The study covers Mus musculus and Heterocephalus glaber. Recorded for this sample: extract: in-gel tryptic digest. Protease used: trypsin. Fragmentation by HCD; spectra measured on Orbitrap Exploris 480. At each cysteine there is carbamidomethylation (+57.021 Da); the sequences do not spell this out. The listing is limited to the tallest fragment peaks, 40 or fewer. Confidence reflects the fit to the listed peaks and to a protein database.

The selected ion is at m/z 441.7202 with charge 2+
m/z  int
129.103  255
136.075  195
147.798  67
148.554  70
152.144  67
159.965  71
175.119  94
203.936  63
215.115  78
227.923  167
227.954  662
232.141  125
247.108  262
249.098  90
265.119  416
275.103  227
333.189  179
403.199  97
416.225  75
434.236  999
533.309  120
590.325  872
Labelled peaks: {"175.119": "y1", "232.141": "y2", "333.189": "y3", "434.236": "y4", "533.309": "y5", "590.325": "y6", "215.115": "y2-NH3", "416.225": "y4-H2O", "275.103": "b2-H2O", "265.119": "a2", "136.075": "imm. Y"}
Candidate: EYGVTTGR
Chance of being right: 99%
Elemental formula: C37H59N11O14
Mass error: +1.8 ppm
Cleavages seen: 6 of 7
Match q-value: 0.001
Protein: Adenylosuccinate synthetase isozyme 2 (ADSS, A0A0P6J5Q7)
Location: 355-362
Species: Heterocephalus glaber
Order not fixed by the main ion series: E1-Y2